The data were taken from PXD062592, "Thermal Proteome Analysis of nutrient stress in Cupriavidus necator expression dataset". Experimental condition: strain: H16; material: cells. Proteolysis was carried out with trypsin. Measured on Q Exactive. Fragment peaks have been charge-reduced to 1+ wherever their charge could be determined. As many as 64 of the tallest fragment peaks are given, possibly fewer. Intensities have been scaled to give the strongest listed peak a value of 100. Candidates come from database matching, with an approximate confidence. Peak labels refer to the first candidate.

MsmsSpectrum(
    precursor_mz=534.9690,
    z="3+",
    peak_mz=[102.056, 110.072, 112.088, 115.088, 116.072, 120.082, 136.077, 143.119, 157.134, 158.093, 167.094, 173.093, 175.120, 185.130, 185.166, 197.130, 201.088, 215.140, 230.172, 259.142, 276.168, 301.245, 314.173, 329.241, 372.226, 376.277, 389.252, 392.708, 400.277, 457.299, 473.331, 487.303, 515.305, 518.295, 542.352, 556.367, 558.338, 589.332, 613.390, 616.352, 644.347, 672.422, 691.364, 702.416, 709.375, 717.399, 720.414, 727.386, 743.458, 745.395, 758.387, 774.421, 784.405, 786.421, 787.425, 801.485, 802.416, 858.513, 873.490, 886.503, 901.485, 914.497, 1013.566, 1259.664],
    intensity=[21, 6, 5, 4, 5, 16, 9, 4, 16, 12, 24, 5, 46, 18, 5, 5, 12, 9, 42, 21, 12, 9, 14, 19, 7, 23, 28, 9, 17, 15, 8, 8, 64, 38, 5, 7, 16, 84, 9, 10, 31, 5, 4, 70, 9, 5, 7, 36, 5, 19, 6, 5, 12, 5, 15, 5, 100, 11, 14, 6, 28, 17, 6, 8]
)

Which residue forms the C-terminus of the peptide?
Arginine, symbol R.

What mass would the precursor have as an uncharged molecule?
First m/z − 1.00728, then × 3: 1601.885 Da.

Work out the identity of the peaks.
175.120: y(1), 276.168: y(2), 389.252: y(3), 518.295: y(4), 589.332: y(5), 702.416: y(6), 801.485: y(7), 858.513: y(8), 329.241: b(1), 400.277: b(2), 515.305: b(3), 644.347: b(4), 745.395: b(5), 802.416: b(6), 901.485: b(7), 158.093: y(1)-NH3, 259.142: y(2)-NH3, 372.226: y(3)-NH3, 727.386: b(5)-H2O, 784.405: b(6)-H2O, 301.245: a(1), 616.352: a(4), 717.399: a(5), 774.421: a(6), 873.490: a(7), 157.134: LA-CO internal, 173.093: AE-CO internal, 185.130: LA internal, 197.130: IT-H2O internal, 201.088: AE internal, 215.140: IT internal, 314.173: LAE internal, 102.056: imm(E), 112.088: imm(R-NH3), 230.172: cleaved tag

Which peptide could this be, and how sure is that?
(+229.16)-VADETGVLAEITR
Confidence: high
Not ruled out: none found